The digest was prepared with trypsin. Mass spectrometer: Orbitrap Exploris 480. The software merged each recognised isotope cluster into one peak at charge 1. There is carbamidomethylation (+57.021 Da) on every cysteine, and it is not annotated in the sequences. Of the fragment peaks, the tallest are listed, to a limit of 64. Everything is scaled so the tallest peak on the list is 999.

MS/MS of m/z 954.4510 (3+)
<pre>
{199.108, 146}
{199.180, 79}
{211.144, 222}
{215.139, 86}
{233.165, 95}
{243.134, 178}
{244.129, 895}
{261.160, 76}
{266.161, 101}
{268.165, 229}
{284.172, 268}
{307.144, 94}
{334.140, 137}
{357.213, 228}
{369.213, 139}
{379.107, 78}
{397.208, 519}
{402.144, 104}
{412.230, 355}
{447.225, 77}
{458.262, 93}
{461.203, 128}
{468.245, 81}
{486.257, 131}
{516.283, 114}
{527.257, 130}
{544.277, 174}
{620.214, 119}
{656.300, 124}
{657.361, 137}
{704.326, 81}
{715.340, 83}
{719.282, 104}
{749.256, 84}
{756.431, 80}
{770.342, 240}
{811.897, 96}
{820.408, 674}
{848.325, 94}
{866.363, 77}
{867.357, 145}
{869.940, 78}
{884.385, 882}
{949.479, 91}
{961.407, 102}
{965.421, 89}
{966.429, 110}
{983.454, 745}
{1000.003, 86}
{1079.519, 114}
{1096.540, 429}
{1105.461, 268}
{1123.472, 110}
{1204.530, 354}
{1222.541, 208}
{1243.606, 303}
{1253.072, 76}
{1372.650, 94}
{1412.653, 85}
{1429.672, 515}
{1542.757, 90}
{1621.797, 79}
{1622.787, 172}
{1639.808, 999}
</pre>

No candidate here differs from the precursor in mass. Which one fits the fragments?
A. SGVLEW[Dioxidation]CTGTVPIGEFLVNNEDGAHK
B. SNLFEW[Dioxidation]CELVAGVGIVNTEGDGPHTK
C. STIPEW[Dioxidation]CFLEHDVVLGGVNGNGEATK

A = SGVLEW[Dioxidation]CTGTVPIGEFLVNNEDGAHK. Matching the b and y ions to the spectrum gives 24 for A, 0 for B and 0 for C.

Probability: 90%
Annotation:
211.144 internal PI
215.139 internal LE-CO
233.165 internal FL-CO
243.134 internal LE
244.129 b3+
261.160 internal FL
266.161 y2-H2O+
268.165 internal PIG
284.172 y2+
334.140 internal GEF
357.213 b4+
379.107 internal W[Dioxidation]C
397.208 internal PIGE
412.230 y4+
447.225 internal IGEF
458.262 a5+
461.203 internal LEW[Dioxidation]
468.245 b5-H2O+
486.257 b5+
527.257 y5+
544.277 internal PIGEF
656.300 y6+
657.361 internal PIGEFL
704.326 b6+
715.340 y13++
770.342 y7+
811.897 y15-NH3++
820.408 y15++
867.357 y8-NH3+
869.940 y16++
884.385 y8+
966.429 y9-NH3+
983.454 y9+
1079.519 y20++
1096.540 y10+
1105.461 b10-H2O+
1123.472 b10+
1204.530 b11-H2O+
1222.541 b11+
1243.606 y11+
1253.072 y22++
1372.650 y12+
1412.653 y13-NH3+
1429.672 y13+
1542.757 y14+
1621.797 y15-H2O+
1622.787 y15-NH3+
1639.808 y15+